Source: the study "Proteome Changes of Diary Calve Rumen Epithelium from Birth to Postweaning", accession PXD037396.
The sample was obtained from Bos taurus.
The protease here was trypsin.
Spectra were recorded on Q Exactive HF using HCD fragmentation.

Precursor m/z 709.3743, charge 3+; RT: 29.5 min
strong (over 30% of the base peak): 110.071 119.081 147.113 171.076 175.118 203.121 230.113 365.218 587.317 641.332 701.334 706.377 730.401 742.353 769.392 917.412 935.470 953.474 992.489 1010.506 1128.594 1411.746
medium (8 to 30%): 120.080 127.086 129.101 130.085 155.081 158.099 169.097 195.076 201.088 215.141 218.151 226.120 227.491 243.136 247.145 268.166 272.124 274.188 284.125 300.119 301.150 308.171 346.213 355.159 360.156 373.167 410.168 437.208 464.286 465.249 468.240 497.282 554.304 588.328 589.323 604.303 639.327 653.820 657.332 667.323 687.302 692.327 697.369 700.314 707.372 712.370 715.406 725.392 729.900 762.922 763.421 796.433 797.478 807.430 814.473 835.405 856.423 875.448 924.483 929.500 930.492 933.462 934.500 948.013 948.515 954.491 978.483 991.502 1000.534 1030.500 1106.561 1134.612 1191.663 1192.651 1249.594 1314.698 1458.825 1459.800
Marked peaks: 175.12 [y1+ +R] | 274.19 [y2+ +V] | 587.32 [y5+ +PSE] | 715.41 [y6+ +K] | 814.47 [y7+ +V] | 929.50 [y8+ +D] | 465.25 [y8++] | 1000.53 [y9+ +A] | 1128.59 [y10+ +Q] | 1314.70 [y12+ +SV] | 1411.75 [y13+ +P] | 706.38 [y13++] | 762.92 [y14++ +L] | 230.11 [b2+ +TQ] | 301.15 [b3+ +A] | 697.37 [y13-H2O++] | 284.13 [b3-NH3+] | 272.12 [int AEA] | 373.17 [int AEAT] | 763.42 [y14++ iso1]
Candidates, best first:
* TQAEATLPSVQADVKPSEVR 99%
Modified residues: none; Chemical formula: C90H152N26O33; Theoretical neutral mass: 2125.1015 Da; Matched intensity: 26%; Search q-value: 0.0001; From protein: AHNAK nucleoprotein 2 (AHNAK2, A0A3Q1MK97); Taxon: Bos taurus; Order not fixed by the main ion series: T1-Q2, E4-T6, S9-V10, P16-E18
Likely also present: MVELGHPAVGPIQAHQEALK (3+), giving 147.11 [y1+] | 360.16 [b3+] | 588.33 [y5+] | 667.32 [b6+] | 725.39 [y6+] | 796.43 [y7+] | 835.41 [b8+] | 924.48 [y8+] | 991.50 [b10+]